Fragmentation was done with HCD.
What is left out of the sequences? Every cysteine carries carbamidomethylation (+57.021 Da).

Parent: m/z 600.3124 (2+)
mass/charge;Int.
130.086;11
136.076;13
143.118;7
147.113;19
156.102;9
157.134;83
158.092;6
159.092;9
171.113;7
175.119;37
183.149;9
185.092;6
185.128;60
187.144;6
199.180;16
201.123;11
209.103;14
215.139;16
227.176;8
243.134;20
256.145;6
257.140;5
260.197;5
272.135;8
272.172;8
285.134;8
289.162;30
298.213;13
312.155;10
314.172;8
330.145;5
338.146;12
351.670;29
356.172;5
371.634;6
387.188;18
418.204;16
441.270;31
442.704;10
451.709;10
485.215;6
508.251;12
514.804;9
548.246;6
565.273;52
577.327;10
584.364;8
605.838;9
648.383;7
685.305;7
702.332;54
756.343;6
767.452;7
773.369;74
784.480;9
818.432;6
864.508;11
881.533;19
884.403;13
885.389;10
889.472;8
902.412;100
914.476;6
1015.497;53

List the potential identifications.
{"ALIEAHFENR": "confident"}

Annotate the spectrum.
| m/z | ion |
|---|---|
| 157.134 | a2 |
| 158.092 | y1-NH3 |
| 175.119 | y1 |
| 185.128 | b2 |
| 199.180 | internal LI-CO |
| 209.103 | internal AH |
| 215.139 | internal IE-CO |
| 227.176 | internal LI |
| 243.134 | internal IE |
| 257.140 | internal HF-CO |
| 272.135 | y2-NH3 |
| 285.134 | internal HF |
| 289.162 | y2 |
| 298.213 | b3 |
| 314.172 | internal IEA |
| 338.146 | internal EAH |
| 351.670 | y5 2+ |
| 356.172 | internal AHF |
| 387.188 | y6 2+ |
| 418.204 | y3 |
| 442.704 | y7-H2O 2+ |
| 451.709 | y7 2+ |
| 485.215 | internal EAHF |
| 508.251 | y8 2+ |
| 548.246 | y4-NH3 |
| 565.273 | y4 |
| 685.305 | y5-NH3 |
| 702.332 | y5 |
| 756.343 | y6-NH3 |
| 773.369 | y6 |
| 884.403 | y7-H2O |
| 885.389 | y7-NH3 |
| 902.412 | y7 |
| 1015.497 | y8 |

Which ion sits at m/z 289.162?
The identity of the m/z 289.162 peak is y2: the last 2 residues (NR), charge 1+.

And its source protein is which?
Troponin T, cardiac muscle (TNNT2, P45379), residues 114 to 123.